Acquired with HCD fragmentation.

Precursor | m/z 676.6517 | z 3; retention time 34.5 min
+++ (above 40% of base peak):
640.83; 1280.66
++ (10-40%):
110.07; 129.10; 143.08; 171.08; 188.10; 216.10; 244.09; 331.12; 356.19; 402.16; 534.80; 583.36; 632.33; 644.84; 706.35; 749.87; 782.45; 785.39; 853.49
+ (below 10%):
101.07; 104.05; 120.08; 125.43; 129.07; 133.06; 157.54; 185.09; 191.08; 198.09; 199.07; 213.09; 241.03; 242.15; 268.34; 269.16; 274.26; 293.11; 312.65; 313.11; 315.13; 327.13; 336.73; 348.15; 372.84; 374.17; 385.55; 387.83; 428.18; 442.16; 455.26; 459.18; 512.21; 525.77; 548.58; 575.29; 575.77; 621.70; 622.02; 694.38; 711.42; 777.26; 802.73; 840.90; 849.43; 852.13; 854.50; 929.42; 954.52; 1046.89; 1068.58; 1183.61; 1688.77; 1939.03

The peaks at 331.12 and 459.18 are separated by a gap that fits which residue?
The gap equals 128.06 and corresponds to glutamine (Q), which has a residue mass of 128.06.

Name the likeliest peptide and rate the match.
* NTDQASMPDNTAAQKVSHL	high

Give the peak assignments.
- 269.16: y2
- 356.19: y3
- 455.26: y4
- 583.36: y5
- 711.42: y6
- 782.45: y7
- 853.49: y8
- 1068.58: y10
- 534.80: y10²⁺
- 1183.61: y11
- 1280.66: y12
- 640.83: y12²⁺
- 706.35: y13²⁺
- 749.87: y14²⁺
- 785.39: y15²⁺
- 216.10: b2
- 331.12: b3
- 459.18: b4
- 694.38: y6-NH3
- 840.90: y16-NH3²⁺
- 198.09: b2-H2O
- 313.11: b3-H2O
- 442.16: b4-NH3
- 512.21: b5-H2O
- 188.10: a2
- 143.08: internal AA
- 185.09: internal PD-CO
- 213.09: internal PD
- 244.09: internal DQ
- 315.13: internal DQA
- 327.13: internal PDN
- 402.16: internal DQAS
- 428.18: internal PDNT
- 101.07: Imm-Q
- 104.05: Imm-M
- 110.07: Imm-H

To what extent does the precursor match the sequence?
The mass error is -2.2 ppm, as the calculated m/z is 676.6532.

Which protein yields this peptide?
Myosin-9 (MYH9, P35579), residues 359 to 377.

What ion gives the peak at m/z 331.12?
What appears at m/z 331.12 is b3, namely the first 3 residues (NTD), charge 1+.

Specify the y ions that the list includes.
y2, y3, y4, y5, y6, y7, y8, y10, y11, y12, y13, y14 and y15.